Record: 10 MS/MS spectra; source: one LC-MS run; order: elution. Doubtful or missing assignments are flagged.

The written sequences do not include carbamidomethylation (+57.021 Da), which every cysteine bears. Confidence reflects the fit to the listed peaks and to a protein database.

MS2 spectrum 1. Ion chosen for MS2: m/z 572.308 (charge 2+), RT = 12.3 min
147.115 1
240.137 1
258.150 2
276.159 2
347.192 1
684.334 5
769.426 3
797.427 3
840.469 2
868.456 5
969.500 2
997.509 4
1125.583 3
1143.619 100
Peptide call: RSPGTGAGLAEK
Probability correct: 90%
Elemental formula: C47H82N16O17 | Stretches of unproven order: R1-G8
Peak labels: 147.12 y1+, 258.15 y2-H2O+, 276.16 y2+, 347.19 y3+, 684.33 b8+, 769.43 a9+, 797.43 b9+, 840.47 a10+, 868.46 b10+, 969.50 y11-H2O+, 997.51 b11+, 1143.62 precursor+

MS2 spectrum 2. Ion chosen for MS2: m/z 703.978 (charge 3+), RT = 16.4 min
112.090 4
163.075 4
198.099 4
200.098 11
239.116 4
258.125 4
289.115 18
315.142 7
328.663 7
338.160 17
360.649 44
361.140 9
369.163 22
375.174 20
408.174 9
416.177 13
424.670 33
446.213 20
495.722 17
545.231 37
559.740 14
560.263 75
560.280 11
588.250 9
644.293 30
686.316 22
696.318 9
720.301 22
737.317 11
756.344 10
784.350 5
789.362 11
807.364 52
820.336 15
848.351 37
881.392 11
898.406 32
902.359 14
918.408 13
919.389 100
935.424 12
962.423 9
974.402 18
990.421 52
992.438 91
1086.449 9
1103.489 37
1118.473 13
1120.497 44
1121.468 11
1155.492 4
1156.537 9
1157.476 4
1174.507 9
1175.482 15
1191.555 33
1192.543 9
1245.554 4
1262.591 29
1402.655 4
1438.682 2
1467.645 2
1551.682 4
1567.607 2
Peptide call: HYFNMIEGQGHGAVFDCK
Probability correct: 60%
Peak labels: 495.72 y9++, 545.23 b4-NH3+, 559.74 y10++, 588.25 y11++, 644.29 y12-NH3++, 686.32 b12++, 789.36 b6-NH3+, 902.36 b16++, 918.41 b7-NH3+, 935.42 b7+, 974.40 b8-H2O+, 990.42 y9+, 992.44 b8+, 1103.49 b9-NH3+, 1118.47 y10+, 1120.50 b9+, 1157.48 y11-H2O+, 1175.48 y11+

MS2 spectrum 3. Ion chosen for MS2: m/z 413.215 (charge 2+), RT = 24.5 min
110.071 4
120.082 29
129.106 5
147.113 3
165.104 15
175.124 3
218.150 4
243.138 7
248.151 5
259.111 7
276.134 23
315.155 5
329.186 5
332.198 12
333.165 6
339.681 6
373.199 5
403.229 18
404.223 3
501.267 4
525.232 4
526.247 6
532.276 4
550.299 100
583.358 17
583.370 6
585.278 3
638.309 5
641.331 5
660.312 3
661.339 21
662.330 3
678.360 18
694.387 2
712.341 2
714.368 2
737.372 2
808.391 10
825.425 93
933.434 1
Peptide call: FQFANAK
Probability correct: 99%
Elemental formula: C39H56N10O10 | Stretches of unproven order: none
Peak labels: 120.08 imm(F), 129.11 y1-H2O+, 147.11 y1+, 218.15 y2+, 259.11 b2-NH3+, 276.13 b2+, 332.20 y3+, 339.68 y6++, 403.23 y4+, 550.30 y5+, 661.34 y6-NH3+, 678.36 y6+, 825.43 precursor+

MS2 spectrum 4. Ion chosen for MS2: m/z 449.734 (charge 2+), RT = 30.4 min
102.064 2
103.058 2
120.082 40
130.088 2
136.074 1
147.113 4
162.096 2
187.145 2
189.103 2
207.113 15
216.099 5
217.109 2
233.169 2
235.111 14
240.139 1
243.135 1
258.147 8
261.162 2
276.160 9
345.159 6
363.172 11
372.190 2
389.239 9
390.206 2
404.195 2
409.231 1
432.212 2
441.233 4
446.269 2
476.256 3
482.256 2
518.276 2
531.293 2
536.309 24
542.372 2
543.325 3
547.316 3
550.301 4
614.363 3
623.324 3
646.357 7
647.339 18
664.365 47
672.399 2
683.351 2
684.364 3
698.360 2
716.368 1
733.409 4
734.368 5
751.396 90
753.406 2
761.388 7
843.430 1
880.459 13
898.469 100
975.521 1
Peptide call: FSQFLEK
Probability correct: 99%
Elemental formula: C43H63N9O12 | Stretches of unproven order: none
Peak labels: 120.08 imm(F), 130.09 y1-NH3+, 147.11 y1+, 207.11 a2+, 216.10 int(SQ), 233.17 int(FL-CO), 235.11 b2+, 243.14 int(LE), 258.15 y2-H2O+, 261.16 int(FL), 276.16 y2+, 345.16 b3-H2O+, 363.17 b3+, 372.19 int(FLE-H2O), 389.24 y3+, 390.21 int(FLE), 441.23 precursor-NH3++, 476.26 int(SQFL), 536.31 y4+, 623.32 b5+, 646.36 y5-H2O+, 647.34 y5-NH3+, 664.37 y5+, 733.41 y6-H2O+, 734.37 b6-H2O+, 751.40 y6+, 898.47 precursor+

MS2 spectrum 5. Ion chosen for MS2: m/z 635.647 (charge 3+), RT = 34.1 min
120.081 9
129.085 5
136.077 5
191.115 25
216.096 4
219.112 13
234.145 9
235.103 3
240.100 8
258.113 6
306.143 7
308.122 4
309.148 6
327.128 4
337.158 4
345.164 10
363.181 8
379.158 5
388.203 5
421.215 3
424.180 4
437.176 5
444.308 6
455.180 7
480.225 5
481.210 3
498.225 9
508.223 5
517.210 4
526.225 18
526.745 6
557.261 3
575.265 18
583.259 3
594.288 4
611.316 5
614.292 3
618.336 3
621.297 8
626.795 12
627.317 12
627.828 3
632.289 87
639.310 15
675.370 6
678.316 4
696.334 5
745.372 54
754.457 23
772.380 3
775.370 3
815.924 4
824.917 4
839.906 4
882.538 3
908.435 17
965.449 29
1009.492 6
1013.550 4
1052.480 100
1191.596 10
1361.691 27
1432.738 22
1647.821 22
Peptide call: EQSQAGLTSLDTDDRLR
Probability correct: 90%
Elemental formula: C76H129N25O32 | Stretches of unproven order: E1-Q2, S3-Q4, G6-L7, T8-D11, T12-D14, R15-R17
Peak labels: 240.10 b2-H2O+, 258.11 b2+, 327.13 b3-H2O+, 388.20 y6++, 444.31 y3+, 455.18 b4-H2O+, 526.23 b5-H2O+, 583.26 b6-H2O+, 696.33 b7-H2O+, 772.38 y14-NH3++, 815.92 y15-NH3++, 1191.60 y10+, 1361.69 y12+, 1432.74 y13+, 1647.82 y15+

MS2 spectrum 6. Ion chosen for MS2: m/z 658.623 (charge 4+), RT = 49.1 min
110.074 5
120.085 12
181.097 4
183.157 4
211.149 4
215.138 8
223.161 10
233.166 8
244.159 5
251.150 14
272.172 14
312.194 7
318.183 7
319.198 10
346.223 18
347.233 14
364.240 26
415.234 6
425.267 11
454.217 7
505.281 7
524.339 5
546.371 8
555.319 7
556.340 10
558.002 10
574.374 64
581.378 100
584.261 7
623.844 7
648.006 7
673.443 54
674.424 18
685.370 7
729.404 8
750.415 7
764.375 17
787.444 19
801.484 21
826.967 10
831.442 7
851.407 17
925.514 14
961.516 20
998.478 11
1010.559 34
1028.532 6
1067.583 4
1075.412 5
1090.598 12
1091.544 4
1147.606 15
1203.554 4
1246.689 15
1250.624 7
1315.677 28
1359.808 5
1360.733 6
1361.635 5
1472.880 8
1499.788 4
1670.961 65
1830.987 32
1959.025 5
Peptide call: HLLPLVQCPTLIVHGEKDPLVPR
Probability correct: 99%
Elemental formula: C120H199N33O31S | Stretches of unproven order: H1-L2, P4-L5, G15-D18, P19-V21, P22-R23
Peak labels: 110.07 a1+, 215.14 int(TL), 223.16 a2+, 251.15 b2+, 272.17 y2+, 312.19 int(PTL), 346.22 b3-H2O+, 364.24 b3+, 524.34 int(PTLIV), 546.37 a5+, 556.34 b5-H2O+, 574.37 b5+, 581.38 y5+, 623.84 y11++, 673.44 b6+, 787.44 y14++, 801.48 b7+, 826.97 y15-H2O++, 831.44 b15-NH3++, 961.52 b8+, 1010.56 y9+, 1147.61 y10+, 1246.69 y11+, 1359.81 y12+, 1472.88 y13+, 1670.96 y15+, 1830.99 y16+, 1959.03 y17+

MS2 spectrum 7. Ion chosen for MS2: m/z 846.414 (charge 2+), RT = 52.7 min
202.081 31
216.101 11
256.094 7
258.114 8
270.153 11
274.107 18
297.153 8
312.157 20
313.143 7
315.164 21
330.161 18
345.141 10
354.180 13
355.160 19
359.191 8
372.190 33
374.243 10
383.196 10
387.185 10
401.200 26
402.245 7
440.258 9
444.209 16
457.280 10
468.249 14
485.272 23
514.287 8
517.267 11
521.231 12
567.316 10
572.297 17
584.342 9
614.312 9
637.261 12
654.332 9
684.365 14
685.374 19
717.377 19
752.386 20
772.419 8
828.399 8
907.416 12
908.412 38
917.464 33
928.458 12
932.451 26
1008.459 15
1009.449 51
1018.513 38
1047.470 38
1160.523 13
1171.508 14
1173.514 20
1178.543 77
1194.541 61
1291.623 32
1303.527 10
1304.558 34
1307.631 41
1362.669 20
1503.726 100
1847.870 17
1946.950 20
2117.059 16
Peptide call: DTIALCTAESIDNLR
Probability correct: 99%
Elemental formula: C69H118N20O27S | Stretches of unproven order: D1-I3, A8-E9, S10-I11, N13-R15
Peak labels: 312.16 b3-H2O+, 330.16 b3+, 383.20 b4-H2O+, 401.20 b4+, 402.25 y3+, 514.29 b5+, 517.27 y4+, 717.38 y6+, 828.40 b8-H2O+, 917.46 y8+, 1018.51 y9+, 1160.52 y10-H2O+, 1178.54 y10+, 1291.62 y11+, 1362.67 y12+

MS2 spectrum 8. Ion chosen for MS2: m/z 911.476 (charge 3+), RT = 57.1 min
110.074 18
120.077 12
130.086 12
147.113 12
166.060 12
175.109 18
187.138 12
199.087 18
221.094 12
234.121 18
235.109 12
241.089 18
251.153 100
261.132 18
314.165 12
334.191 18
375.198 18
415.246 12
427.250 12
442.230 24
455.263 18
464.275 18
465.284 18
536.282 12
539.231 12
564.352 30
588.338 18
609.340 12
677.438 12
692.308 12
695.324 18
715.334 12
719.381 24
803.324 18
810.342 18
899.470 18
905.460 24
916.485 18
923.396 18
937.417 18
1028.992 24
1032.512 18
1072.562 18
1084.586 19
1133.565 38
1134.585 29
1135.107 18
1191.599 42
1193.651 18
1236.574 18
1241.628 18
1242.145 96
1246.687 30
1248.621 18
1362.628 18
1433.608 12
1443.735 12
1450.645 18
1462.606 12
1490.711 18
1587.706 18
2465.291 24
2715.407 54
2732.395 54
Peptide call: IHTIVISVQHNEDITLEAMQEALK
Probability correct: 90%
Elemental formula: C119H198N32O39S | Stretches of unproven order: I1-H2, T3-I4, S7-N11, E12-D13, L16-A18, Q20-L23
Peak labels: 110.07 imm(H), 130.09 y1-NH3+, 147.11 y1+, 251.15 b2+, 334.19 b3-H2O+, 442.23 int(QEAL), 465.28 b4+, 564.35 b5+, 588.34 y5+, 677.44 b6+, 719.38 y6+, 905.46 precursor-H2O+++, 1032.51 y9+, 1133.57 y10+, 1134.59 y20++, 1241.63 y22++, 1246.69 y11+, 1490.71 y13+, 2465.29 y22-NH3+

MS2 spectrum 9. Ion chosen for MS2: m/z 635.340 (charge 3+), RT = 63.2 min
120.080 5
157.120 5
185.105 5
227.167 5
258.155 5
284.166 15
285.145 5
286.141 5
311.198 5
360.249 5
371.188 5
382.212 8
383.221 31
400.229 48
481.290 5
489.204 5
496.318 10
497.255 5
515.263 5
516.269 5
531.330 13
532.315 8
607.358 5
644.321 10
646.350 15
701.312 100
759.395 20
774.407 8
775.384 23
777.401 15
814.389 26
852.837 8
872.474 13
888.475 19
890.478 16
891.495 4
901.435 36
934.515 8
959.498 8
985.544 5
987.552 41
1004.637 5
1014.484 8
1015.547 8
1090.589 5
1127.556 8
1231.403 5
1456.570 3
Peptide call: LAAAYSSILLSLGEDPQR
Probability correct: 90%
Elemental formula: C84H138N22O28 | Stretches of unproven order: L1-I8, P16-R18
Peak labels: 286.14 y2-NH3+, 382.21 y3-H2O+, 400.23 y3+, 497.26 y4-H2O+, 515.26 y4+, 644.32 y5+, 701.31 y6+, 759.40 b8-H2O+, 777.40 b8+, 814.39 y7+, 872.47 b9-H2O+, 890.48 b9+, 891.50 b9+ isotope, 901.44 y8+, 985.54 b10-H2O+, 1014.48 y9+, 1090.59 b11+, 1127.56 y10+

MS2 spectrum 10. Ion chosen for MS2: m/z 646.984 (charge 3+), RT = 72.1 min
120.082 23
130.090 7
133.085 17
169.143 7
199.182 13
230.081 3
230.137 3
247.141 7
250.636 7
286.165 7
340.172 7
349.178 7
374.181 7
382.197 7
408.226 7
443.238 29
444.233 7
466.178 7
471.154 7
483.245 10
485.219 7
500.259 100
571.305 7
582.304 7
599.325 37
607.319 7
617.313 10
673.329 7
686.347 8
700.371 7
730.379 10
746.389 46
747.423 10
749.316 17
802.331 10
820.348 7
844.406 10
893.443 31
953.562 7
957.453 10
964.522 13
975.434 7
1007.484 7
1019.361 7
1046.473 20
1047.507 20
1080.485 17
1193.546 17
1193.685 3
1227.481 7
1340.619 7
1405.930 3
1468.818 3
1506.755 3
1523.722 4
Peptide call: LLDMELEMAFFVGPGNR
Probability correct: 90%
Elemental formula: C87H135N21O25S2 | Stretches of unproven order: L1-E7, P14-R17
Peak labels: 120.08 imm(F), 199.18 a2+, 247.14 int(FV), 250.64 y5++, 443.24 y4+, 444.23 y4+ isotope, 483.25 y5-NH3+, 500.26 y5+, 582.30 y6-NH3+, 599.33 y6+, 746.39 y7+, 844.41 b7+, 893.44 y8+, 957.45 b8-H2O+, 964.52 y9+, 975.43 b8+, 1046.47 b9+, 1193.55 b10+, 1340.62 b11+

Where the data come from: Proteins were subjected to digestion with trypsin.